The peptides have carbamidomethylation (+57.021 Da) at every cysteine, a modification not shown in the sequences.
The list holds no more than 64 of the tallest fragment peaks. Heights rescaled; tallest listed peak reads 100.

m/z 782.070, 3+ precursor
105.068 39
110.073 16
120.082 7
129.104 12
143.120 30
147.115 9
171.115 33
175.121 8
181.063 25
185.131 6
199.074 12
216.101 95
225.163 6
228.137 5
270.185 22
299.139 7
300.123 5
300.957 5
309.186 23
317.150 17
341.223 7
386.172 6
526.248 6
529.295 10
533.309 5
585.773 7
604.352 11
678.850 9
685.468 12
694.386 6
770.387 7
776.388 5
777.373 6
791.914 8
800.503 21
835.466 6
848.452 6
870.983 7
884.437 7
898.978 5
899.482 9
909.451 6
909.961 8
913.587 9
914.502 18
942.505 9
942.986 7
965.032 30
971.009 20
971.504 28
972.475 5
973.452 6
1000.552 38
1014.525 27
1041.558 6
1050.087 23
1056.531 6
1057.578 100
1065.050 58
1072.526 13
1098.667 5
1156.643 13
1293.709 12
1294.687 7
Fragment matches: y1 at 175.12, y5 at 533.31, y6 at 604.35, y10 at 1057.58, y10^2+ at 529.30, y11 at 1156.64, y12 at 1293.71, y15^2+ at 791.91, y16^2+ at 848.45, y17^2+ at 898.98, y19^2+ at 971.01, y20^2+ at 1014.53, y21^2+ at 1065.05, b2 at 216.10, b3 at 317.15, y9-H2O at 942.51, y21-NH3^2+ at 1056.53, b2-NH3 at 199.07, b3-H2O at 299.14, b3-NH3 at 300.12, b4-H2O at 386.17, b12-H2O^2+ at 585.77, precursor-NH3^3+ at 776.39, internal-AV-CO at 143.12, internal-AV at 171.12, internal-IA at 185.13, internal-NI at 228.14, imm. H at 110.07, y17^2+ M+1 at 899.48, y19^2+ M+1 at 971.50
Interpretation: SQTSGSTLSAMHVPENIATSAVR, 99%
Modified residues: none
Elemental formula: C96H162N30O36S
Backbone bonds with an ion: 12 of 22
Order not shown by the fragments: S1-Q2, G5-S6, S9-M11, P14-I17, T19-V22

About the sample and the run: Digestion: trypsin. The mass spectrometer used was Q Exactive HF-X, with HCD as the fragmentation method.